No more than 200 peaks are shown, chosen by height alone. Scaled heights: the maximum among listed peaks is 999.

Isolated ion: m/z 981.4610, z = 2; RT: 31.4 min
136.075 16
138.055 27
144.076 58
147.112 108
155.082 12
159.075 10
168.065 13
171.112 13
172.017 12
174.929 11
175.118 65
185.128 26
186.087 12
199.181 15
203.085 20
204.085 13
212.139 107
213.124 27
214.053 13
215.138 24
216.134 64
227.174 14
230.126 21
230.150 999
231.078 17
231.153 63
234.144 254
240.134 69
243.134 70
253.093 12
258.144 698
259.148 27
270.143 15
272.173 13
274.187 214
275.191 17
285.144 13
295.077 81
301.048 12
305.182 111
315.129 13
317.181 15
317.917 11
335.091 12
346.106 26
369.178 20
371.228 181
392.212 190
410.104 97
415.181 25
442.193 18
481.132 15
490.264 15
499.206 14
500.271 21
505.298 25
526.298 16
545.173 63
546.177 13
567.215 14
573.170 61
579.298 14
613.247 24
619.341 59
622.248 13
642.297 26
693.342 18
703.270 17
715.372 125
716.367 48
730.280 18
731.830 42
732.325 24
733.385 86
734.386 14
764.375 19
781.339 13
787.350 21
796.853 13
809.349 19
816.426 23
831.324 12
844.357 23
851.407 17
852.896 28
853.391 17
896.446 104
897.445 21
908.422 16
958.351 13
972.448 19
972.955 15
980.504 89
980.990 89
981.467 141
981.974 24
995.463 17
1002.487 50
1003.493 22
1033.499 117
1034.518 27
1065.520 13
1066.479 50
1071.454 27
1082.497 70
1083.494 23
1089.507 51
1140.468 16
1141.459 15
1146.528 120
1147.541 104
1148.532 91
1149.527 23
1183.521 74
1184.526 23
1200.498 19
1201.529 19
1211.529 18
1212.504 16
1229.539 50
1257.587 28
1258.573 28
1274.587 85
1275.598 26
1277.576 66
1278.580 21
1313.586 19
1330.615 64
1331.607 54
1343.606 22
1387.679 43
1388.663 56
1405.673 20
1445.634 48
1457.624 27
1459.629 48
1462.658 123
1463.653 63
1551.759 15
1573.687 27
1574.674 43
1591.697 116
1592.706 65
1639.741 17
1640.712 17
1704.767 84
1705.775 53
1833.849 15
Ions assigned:
| m/z | ion |
|---|---|
| 147.112 | y1 +K |
| 234.144 | y2 +S |
| 305.182 | y3 +A |
| 392.212 | y4 +S |
| 505.298 | y5 +L |
| 619.341 | y6 +N |
| 733.385 | y7 +N |
| 896.446 | y8 +Y |
| 1033.499 | y9 +H |
| 1277.576 | y11 +ED |
| 1462.658 | y13 +GQ |
| 731.830 | y13^2 |
| 1591.697 | y14 +E |
| 1704.767 | y15 +L |
| 852.896 | y15^2 |
| 258.144 | b2 +[+57.0215]-SL |
| 371.228 | b3 +L |
| 500.271 | b4 +E |
| 1066.479 | b9 |
| 1229.539 | b10 +Y |
| 1457.624 | b12 +NN |
| 216.134 | y2-H2O |
| 715.372 | y7-H2O |
| 1445.634 | y13-NH3 |
| 1573.687 | y14-H2O |
| 1574.674 | y14-NH3 |
| 787.350 | y14-H2O^2 |
| 240.134 | b2-H2O |
| 1211.529 | b10-H2O |
| 1212.504 | b10-NH3 |
| 1639.741 | b14-H2O |
| 1640.712 | b14-NH3 |
| 230.150 | a2 |
| 972.448 | parent-H2O^2 |
| 981.467 | parent^2 |
| 159.075 | internal SA |
| 186.087 | internal GQ |
| 199.181 | internal LL-CO |
| 215.138 | internal LE-CO |
| 227.174 | internal LL |
| 243.134 | internal LE |
| 253.093 | internal DH |
| 315.129 | internal EGQ |
| 136.075 | imm. Y |
| 231.153 | a2 M+1 |
| 259.148 | b2 M+1 |
| 732.325 | y13^2 M+1 |
| 734.386 | y7 M+1 |
| 853.391 | y15^2 M+1 |
| 897.445 | y8 M+1 |
| 972.955 | parent-H2O^2 M+1 |
| 981.974 | parent^2 M+1 |
| 1278.580 | y11 M+1 |
| 1463.653 | y13 M+1 |
| 1592.706 | y14 M+1 |
| 1705.775 | y15 M+1 |
Best match: [+57.0215]-SLLEGQEDHYNNLSASK
Assignment confidence: 70%
Measured neutral mass: 1960.907 Da

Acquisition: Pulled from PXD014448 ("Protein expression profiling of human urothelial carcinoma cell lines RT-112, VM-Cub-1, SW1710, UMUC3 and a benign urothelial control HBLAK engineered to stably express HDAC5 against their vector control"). organism=Homo sapiens. Cells lysed in urea/thiourea/CHAPS buffer, proteins stacked in acrylamide gel, in-gel trypsin digestion; label-free LC-MS on Ultimate 3000 RSLC with 2 h gradient and Q Exactive Plus, data-dependent top10; MaxQuant LFQ. Digested with trypsin. Fragmentation method: HCD.